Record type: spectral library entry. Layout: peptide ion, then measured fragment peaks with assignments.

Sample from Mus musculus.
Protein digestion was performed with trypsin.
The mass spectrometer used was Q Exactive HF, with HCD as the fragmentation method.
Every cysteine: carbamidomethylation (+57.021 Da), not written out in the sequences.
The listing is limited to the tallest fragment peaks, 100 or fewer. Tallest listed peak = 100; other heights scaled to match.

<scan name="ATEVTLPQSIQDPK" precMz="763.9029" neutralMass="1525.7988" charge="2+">
<mz>120.081 127.087 129.102 130.065 130.086 133.042 136.075 141.102 143.081 145.097 147.112 155.081 159.091 169.097 173.092 173.128 175.118 178.064 181.060 183.112 185.092 187.144 199.071 201.123 211.107 213.086 215.138 226.118 226.154 227.102 229.118 231.097 244.092 244.165 256.128 258.144 268.163 276.155 284.123 284.160 289.095 294.144 295.139 296.125 302.133 312.154 313.150 330.166 346.137 351.201 358.117 367.159 369.212 373.207 376.125 383.191 385.170 398.239 401.203 408.222 413.203 426.235 456.740 466.226 469.247 470.224 480.244 484.238 487.250 498.254 502.250 507.250 510.264 552.300 554.295 579.311 597.325 606.322 651.309 652.295 669.318 677.351 687.365 692.404 782.397 806.402 807.424 894.461 909.416 912.475 935.438 936.466 1025.555 1026.545 1037.523 1047.511 1049.482 1126.606 1213.582 1237.637</mz>
<i>16 4 28 4 8 8 8 4 12 8 14 31 6 9 18 6 8 13 5 11 5 5 4 16 5 11 5 22 5 7 6 18 6 48 6 5 13 2 51 3 10 10 7 3 25 14 14 11 5 6 5 4 4 5 5 4 10 2 9 6 8 11 6 5 5 4 14 16 12 10 9 5 3 3 10 8 8 4 6 7 77 6 12 5 9 7 5 5 4 100 4 5 12 4 9 5 8 21 4 10</i>
<label>"" "" "y1-H2O" "" "y1-NH3" "" "" "" "" "a2" "y1" "b2-H2O" "" "" "b2" "" "" "" "" "" "" "" "" "" "" "" "" "" "y2-H2O" "" "" "" "" "y2" "" "" "" "" "b3-H2O" "" "" "" "int. PQS-H2O" "" "b3" "int. TEV-H2O" "int. PQS" "int. TEV" "" "" "" "" "" "a4" "" "b4-H2O" "" "" "b4" "" "" "int. LPQS" "y8^2+" "" "" "y4-NH3" "" "b5-H2O" "y4" "" "b5" "" "" "" "int. PQSIQ" "" "b6-H2O" "" "" "" "int. PQSIQD" "" "y6" "" "" "" "" "y8-H2O" "" "y8" "" "" "y9" "" "" "" "" "y10" "" ""</label>
</scan>
Chance of being right: 99%

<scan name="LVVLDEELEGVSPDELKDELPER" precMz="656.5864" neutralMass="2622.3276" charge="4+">
<mz>120.081 126.054 129.102 136.075 138.054 147.112 154.049 157.096 168.065 171.076 175.118 183.112 185.091 185.164 187.070 187.107 189.087 197.128 201.123 204.086 212.138 213.086 213.160 215.139 217.080 229.117 240.133 243.133 244.129 245.076 254.112 259.091 272.123 274.091 286.139 288.201 300.117 300.155 304.957 312.227 325.186 328.184 342.128 353.180 355.160 358.160 371.190 372.177 374.120 384.186 385.254 401.214 429.160 447.560 455.210 457.230 469.193 484.319 487.200 514.301 515.295 516.308 540.337 542.245 586.267 600.284 622.307 631.333 643.338 669.379 670.836 685.342 699.348 714.351 729.342 747.370 758.364 769.463 792.394 798.423 841.436 842.440 847.912 856.920 859.442 860.448 886.461 898.493 940.487 941.507 942.498 958.522 959.521 999.543 1026.578 1040.574 1128.592 1243.606 1340.670 1427.692</mz>
<i>16 5 56 10 16 13 5 19 13 5 58 5 12 100 17 10 16 12 12 14 25 21 76 23 18 13 15 27 16 30 33 15 14 19 10 17 10 10 5 35 50 14 34 47 12 16 12 12 26 11 37 58 16 9 15 12 10 15 26 27 5 6 6 5 16 9 14 11 37 12 76 10 20 79 10 10 57 8 56 27 12 17 14 22 15 30 46 11 12 26 9 17 37 28 9 9 16 13 37 15</i>
<label>"" "" "int. GV-CO" "" "" "" "" "int. GV" "" "" "y1" "" "int. SP" "a2" "int. EG" "int. VS" "" "" "int. LD-CO" "" "" "int. PD" "b2" "int. EL-CO" "int. DE-CO" "int. LD" "" "int. EL" "int. KD" "int. DE" "" "int. EE" "" "" "int. EGV" "" "int. SPD" "int. LEG" "" "b3" "" "int. VLD" "int. PDE" "" "" "int. LDE" "" "int. EEL" "int. DEE" "y3-NH3" "" "y3" "int. SPDE" "y11^3+" "int. PDEL" "int. VLDE" "" "" "int. LDEE" "y4" "" "" "b5" "" "" "" "y10^2+" "" "y5" "b6" "y11^2+" "" "" "y12^2+" "" "" "y6" "" "y14^2+" "b7" "" "" "y15-H2O^2+" "y15^2+" "" "" "y7" "" "" "" "" "" "" "y8" "" "" "y9" "y10" "y11" "y12"</label>
</scan>
Chance of being right: 99%

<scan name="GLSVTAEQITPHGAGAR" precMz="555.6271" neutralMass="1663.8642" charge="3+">
<mz>120.080 128.106 129.065 129.102 130.068 130.085 133.042 136.075 141.102 143.117 145.097 147.112 155.081 158.054 158.092 159.113 169.132 171.112 173.092 173.128 175.118 183.054 183.112 185.127 185.164 187.106 187.143 197.127 198.086 199.179 201.087 201.123 212.101 214.153 215.138 216.098 219.147 222.227 227.175 229.098 235.116 240.096 240.132 241.091 242.148 244.164 249.158 254.148 258.106 258.143 259.103 270.143 284.650 288.153 300.155 302.134 303.176 310.087 311.169 311.205 319.162 325.186 326.173 329.141 329.180 333.176 339.202 341.179 374.211 385.253 419.197 424.251 430.191 431.238 435.725 442.262 495.258 495.758 498.337 524.774 535.252 539.257 568.289 613.368 621.287 640.299 665.345 718.344 722.359 739.373 766.393 773.388 785.387 855.397 870.441 879.473 954.471 1007.531 1067.552 1136.560</mz>
<i>26 13 10 47 11 13 4 42 3 86 24 18 5 5 5 45 5 42 40 20 33 9 21 5 12 13 5 10 4 27 20 19 3 5 5 34 4 5 28 10 12 14 51 13 10 4 6 10 16 22 14 11 18 4 9 18 4 13 11 8 3 9 6 10 25 10 4 5 4 4 4 4 14 19 12 10 5 6 10 5 3 5 17 8 5 22 100 38 10 31 57 12 4 17 14 35 12 13 4 5</i>
<label>"" "" "" "" "" "" "" "" "" "a2" "" "" "" "" "y1-NH3" "" "" "b2" "" "" "y1" "" "" "" "" "" "" "" "" "" "" "" "" "" "" "" "" "" "" "" "" "" "b3-H2O" "" "" "" "" "" "" "b3" "" "int. SVT-H2O" "y6^2+" "int. SVT" "" "int. TAE" "y3" "" "" "" "" "" "" "int. AEQ" "" "y7^2+" "b4-H2O" "" "y4" "" "" "" "int. TAEQ" "y5" "" "" "y10-H2O^2+" "y10-NH3^2+" "" "" "" "" "y6" "" "" "" "y7" "" "" "y15-NH3^2+" "y8" "" "" "" "" "y9" "" "y10" "" "y11"</label>
</scan>
Chance of being right: 99%

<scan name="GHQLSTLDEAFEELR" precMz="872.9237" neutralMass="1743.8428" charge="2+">
<mz>120.081 122.071 129.065 129.102 130.065 130.086 136.075 147.112 149.073 150.066 155.080 158.092 159.076 159.091 167.093 171.148 173.127 175.118 177.077 178.060 181.060 183.075 183.112 183.149 186.087 189.086 195.087 199.107 199.181 200.102 200.140 201.122 211.143 213.087 214.154 215.138 216.098 217.081 226.118 227.102 228.133 229.117 241.081 242.149 243.134 244.093 254.150 258.145 259.092 260.105 266.123 274.184 276.154 288.109 288.202 304.955 304.988 305.135 306.118 323.145 341.145 358.158 371.137 373.202 398.168 407.202 408.229 430.228 436.228 469.312 591.282 595.296 601.315 676.323 690.327 764.389 767.341 828.373 854.417 855.411 864.402 888.389 893.433 948.429 1008.462 1044.508 1052.482 1063.457 1121.549 1122.538 1139.608 1160.547 1222.592 1261.573 1262.546 1309.621 1422.711 1532.734 1533.735 1550.760</mz>
<i>21 11 3 25 5 4 30 18 3 5 4 4 3 4 23 3 3 36 4 27 3 4 10 8 3 4 100 4 3 16 3 13 3 4 5 9 3 4 4 10 5 13 4 3 5 4 3 9 3 14 9 8 3 8 17 5 4 12 10 75 4 4 3 3 3 3 3 5 13 5 3 3 4 4 4 8 4 3 3 10 4 8 22 3 19 3 3 4 11 4 4 3 17 5 3 54 35 4 12 23</i>
<label>"imm F" "" "" "" "" "" "" "" "" "" "" "y1-NH3" "" "" "a2" "" "int. LS-CO" "y1" "b2-H2O" "" "" "" "int. LS-H2O" "" "" "int. ST" "b2" "" "" "" "" "int. LS" "" "" "int. QL-CO" "int. TL" "" "" "" "" "" "int. LD" "int. EE-H2O" "int. QL" "int. EL" "" "" "" "int. EE" "" "int. HQ" "" "" "" "y2" "" "" "b3-H2O" "b3-NH3" "b3" "" "int. LDE" "" "" "" "" "" "int. QLST" "b4" "" "b11-H2O^2+" "" "" "y5-NH3" "" "y6" "" "" "" "" "parent-NH3^2+" "" "y7" "" "y8" "" "" "" "y9" "" "" "" "y10" "" "" "y11" "y12" "" "y13-NH3" "y13"</label>
</scan>
Chance of being right: 99%

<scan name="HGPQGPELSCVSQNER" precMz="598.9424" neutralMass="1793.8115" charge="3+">
<mz>120.081 129.102 130.086 133.043 136.075 141.066 147.076 147.113 155.082 157.133 158.092 159.076 159.092 169.097 171.112 173.128 175.119 181.097 183.112 183.149 185.128 185.165 187.071 197.164 199.106 201.123 211.143 213.086 218.114 222.435 226.118 227.102 233.164 240.134 242.183 244.092 244.128 244.165 246.156 246.181 256.129 260.196 261.159 272.171 275.206 283.136 288.202 300.155 310.175 312.181 315.166 325.186 339.201 340.189 353.183 354.164 355.199 358.161 420.196 420.254 444.280 448.764 477.220 483.308 487.263 499.748 501.303 505.303 546.261 554.306 571.341 590.303 614.385 633.294 643.301 658.378 703.314 732.363 735.371 739.381 786.405 806.354 816.395 826.440 839.495 885.415 892.397 896.517 901.440 903.417 920.418 934.439 935.452 937.414 938.406 953.473 954.456 979.421 998.490 1068.505</mz>
<i>39 100 43 12 44 7 15 59 6 11 5 8 8 12 13 25 37 4 4 9 8 5 12 5 7 14 16 5 5 9 21 20 37 4 6 4 4 9 4 9 4 18 10 11 15 9 13 7 9 15 57 4 8 15 8 5 13 8 11 13 11 19 23 15 17 64 36 11 9 4 9 10 13 62 9 4 51 29 9 8 11 15 12 17 21 11 17 30 20 4 9 10 27 9 8 8 4 23 14 17</i>
<label>"" "" "" "imm C(cam)" "" "" "" "" "" "" "y1-NH3" "" "" "" "" "" "y1" "" "" "" "" "" "" "" "" "" "" "" "" "" "" "" "" "" "" "" "" "" "" "" "" "" "" "" "" "" "" "" "" "" "" "" "" "" "" "" "" "" "b4" "" "" "" "b5" "" "" "" "" "" "y4" "" "" "" "" "y5" "" "" "b7" "y6" "" "" "" "" "b8" "" "" "b9-H2O" "y7" "" "" "b9" "" "" "" "" "" "" "" "y8" "" ""</label>
</scan>
Chance of being right: 99%